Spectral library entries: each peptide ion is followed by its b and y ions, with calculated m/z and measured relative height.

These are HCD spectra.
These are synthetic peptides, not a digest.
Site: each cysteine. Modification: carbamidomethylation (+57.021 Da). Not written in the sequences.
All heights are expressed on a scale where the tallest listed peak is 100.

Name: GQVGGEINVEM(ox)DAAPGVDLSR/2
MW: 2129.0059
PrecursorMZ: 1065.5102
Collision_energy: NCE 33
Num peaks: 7
175.12 34 y1
186.09 17 b2
375.24 12 y3
490.26 25 y4
743.40 100 y7
885.48 36 y9
1000.51 18 y10

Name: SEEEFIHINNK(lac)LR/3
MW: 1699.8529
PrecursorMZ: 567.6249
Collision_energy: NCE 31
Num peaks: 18
175.12 80 y1
217.08 100 b2
288.20 21 y2
301.68 3 y4 2+
346.12 8 b3
483.78 53 y7 2+
488.32 11 y3
540.32 34 y8 2+
602.36 20 y4
613.85 16 y9 2+
622.24 3 b5
678.38 62 y10 2+
716.40 53 y5
742.90 57 y11 2+
807.42 9 y12 2+
829.49 53 y6
966.55 53 y7
1079.63 18 y8

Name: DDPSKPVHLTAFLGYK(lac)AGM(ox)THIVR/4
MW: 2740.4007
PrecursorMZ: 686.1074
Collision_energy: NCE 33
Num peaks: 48
175.12 46 y1
231.06 27 b2
258.14 3 y6 3+
262.67 10 y4 2+
274.19 34 y2
313.19 28 y5 2+
328.11 5 b3
364.19 8 b10 3+
367.53 4 y9 3+
386.71 7 y6 2+
387.27 24 y3
415.15 3 b4
415.22 15 y7 2+
438.71 58 b8 2+
450.74 32 y8 2+
478.59 4 y12 3+
495.26 18 b9 2+
524.33 31 y4
545.78 16 b10 2+
550.80 29 y9 2+
551.29 21 y14 3+
581.30 36 b11 2+
625.38 43 y5
632.33 21 y10 2+
654.83 22 b12 2+
660.84 53 y11 2+
668.36 5 y17 3+
711.37 15 b13 2+
717.38 35 y12 2+
739.36 22 b7
739.89 31 b14 2+
772.41 13 y6
776.43 4 y20 3+
790.92 19 y13 2+
821.42 14 b15 2+
826.43 13 y14 2+
829.43 82 y7
876.42 25 b8
876.96 18 y15 2+
900.47 100 y8
933.50 8 y16 2+
1100.09 5 y19 2+
1100.59 46 y9
1161.59 6 b11
1263.65 9 y10
1308.66 7 b12
1320.67 34 y11
1433.76 8 y12

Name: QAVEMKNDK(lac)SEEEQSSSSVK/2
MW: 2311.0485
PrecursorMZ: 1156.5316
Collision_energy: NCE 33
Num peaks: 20
147.11 89 y1
246.18 40 y2
333.21 55 y3
420.25 61 y4
507.28 69 y5
594.31 82 y6
722.37 59 y7
731.33 30 b12 2+
851.41 59 y8
877.41 28 y15 2+
903.40 13 b15 2+
980.45 33 y9
1092.50 27 y19 2+
1109.50 39 y10
1196.53 100 y11
1332.61 61 b11
1396.64 42 y12
1511.67 15 y13
1625.71 16 y14
1753.81 13 y15

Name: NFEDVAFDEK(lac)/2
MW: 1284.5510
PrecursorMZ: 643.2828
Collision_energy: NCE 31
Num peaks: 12
262.12 83 b2
348.18 99 y2
391.16 24 b3
463.20 64 y3
506.19 9 b4
605.26 1 b5
610.27 56 y4
681.31 64 y5
780.38 26 y6
895.40 90 y7
1024.45 100 y8
1171.52 3 y9

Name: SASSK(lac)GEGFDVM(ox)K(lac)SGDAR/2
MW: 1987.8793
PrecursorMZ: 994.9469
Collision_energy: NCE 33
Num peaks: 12
159.08 16 b2
175.12 92 y1
246.16 100 y2
361.18 17 y3
505.24 51 y5
705.35 46 y6
852.39 33 y7
951.46 41 y8
1066.48 41 y9
1213.55 21 y10
1270.57 66 y11
1456.64 86 y13

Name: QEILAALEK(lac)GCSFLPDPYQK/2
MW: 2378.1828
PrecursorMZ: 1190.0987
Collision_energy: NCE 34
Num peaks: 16
147.11 3 y1
258.11 37 b2
275.17 14 y2
371.19 33 b3
438.23 9 y3
484.28 5 b4
535.29 100 y4
555.31 7 b5
626.35 8 b6
650.31 2 y5
739.43 2 b7
747.37 57 y6
860.45 12 y7
1007.52 4 y8
1094.55 7 y9
1311.60 4 y11

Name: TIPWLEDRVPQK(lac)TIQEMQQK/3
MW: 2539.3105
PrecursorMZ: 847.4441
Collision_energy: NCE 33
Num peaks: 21
147.11 15 y1
215.14 18 b2
275.17 14 y2
403.23 8 y3
534.27 17 y4
663.31 14 y5
715.87 8 y11 2+
765.40 3 y12 2+
768.41 4 b12 2+
791.37 19 y6
843.45 12 y13 2+
900.97 16 y14 2+
904.46 13 y7
965.49 41 y15 2+
1005.50 17 y8
1022.03 100 y16 2+
1115.07 57 y17 2+
1163.60 46 y18 2+
1205.62 9 y9
1430.73 17 y11
1535.82 7 b12

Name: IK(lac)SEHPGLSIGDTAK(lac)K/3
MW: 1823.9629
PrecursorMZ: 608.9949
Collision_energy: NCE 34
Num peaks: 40
147.11 31 y1
201.12 15 b3 2+
260.16 2 y4 2+
314.21 36 b2
334.17 9 b5 2+
347.23 60 y2
382.70 3 b6 2+
401.24 8 b3
402.73 2 y7 2+
411.21 28 b7 2+
418.27 19 y3
467.75 9 b8 2+
511.27 12 b9 2+
519.31 43 y4
530.28 6 b4
579.82 25 y11 2+
634.34 16 y5
648.35 13 y12 2+
653.84 3 b12 2+
667.34 45 b5
691.36 100 y6
704.36 3 b13 2+
712.87 2 y13 2+
756.39 36 y14 2+
764.39 2 b6
804.45 28 y7
821.42 17 b7
856.45 50 y15 2+
891.48 53 y8
934.50 10 b8
1004.56 15 y9
1021.53 19 b9
1061.58 29 y10
1134.62 2 b10
1158.64 94 y11
1191.64 1 b11
1295.70 2 y12
1306.66 3 b12
1407.71 2 b13
1478.75 2 b14

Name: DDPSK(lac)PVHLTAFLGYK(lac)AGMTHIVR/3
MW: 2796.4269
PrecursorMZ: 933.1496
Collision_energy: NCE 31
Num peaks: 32
175.12 56 y1
231.06 22 b2
274.19 9 y2
313.19 3 y5 2+
328.11 6 b3
387.27 8 y3
407.22 19 y7 2+
415.15 15 b4
442.74 4 y8 2+
524.33 5 y4
542.80 17 y9 2+
615.26 21 b5
624.33 2 y10 2+
625.38 29 y5
652.84 22 y11 2+
690.84 19 b12 2+
709.38 6 y12 2+
756.42 21 y6
813.44 100 y7
884.48 90 y8
925.50 10 y16 2+
994.03 25 y17 2+
1021.52 6 b18 2+
1061.53 22 b9
1084.59 35 y9
1092.09 42 y19 2+
1247.66 13 y10
1262.63 3 b22 2+
1304.68 20 y11
1312.16 12 b23 2+
1380.68 4 b12
1635.87 8 y14

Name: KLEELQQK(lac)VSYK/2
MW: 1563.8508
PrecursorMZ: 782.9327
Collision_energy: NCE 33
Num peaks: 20
147.11 53 y1
242.19 10 b2
310.18 34 y2
371.23 20 b3
397.21 100 y3
496.28 22 y4
500.27 10 b4
535.30 12 b8 2+
613.36 14 b5
696.39 36 y5
741.41 16 b6
824.45 35 y6
869.47 17 b7
952.51 43 y7
1065.59 28 y8
1069.59 29 b8
1168.66 39 b9
1194.64 38 y9
1323.68 85 y10
1436.76 48 y11

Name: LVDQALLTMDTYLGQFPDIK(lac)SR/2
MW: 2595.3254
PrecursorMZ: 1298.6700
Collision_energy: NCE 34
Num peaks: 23
175.12 39 y1
213.16 26 b2
262.15 25 y2
328.19 13 b3
456.25 16 b4
462.27 46 y3
527.28 47 b5
575.35 97 y4
640.37 24 b6
690.38 8 y5
753.45 9 b7
787.43 100 y6
934.50 59 y7
985.54 4 b9
1062.56 17 y8
1119.58 96 y9
1232.66 67 y10
1395.73 26 y11
1496.77 44 y12
1611.80 40 y13
1742.84 19 y14
1843.89 40 y15
1956.97 18 y16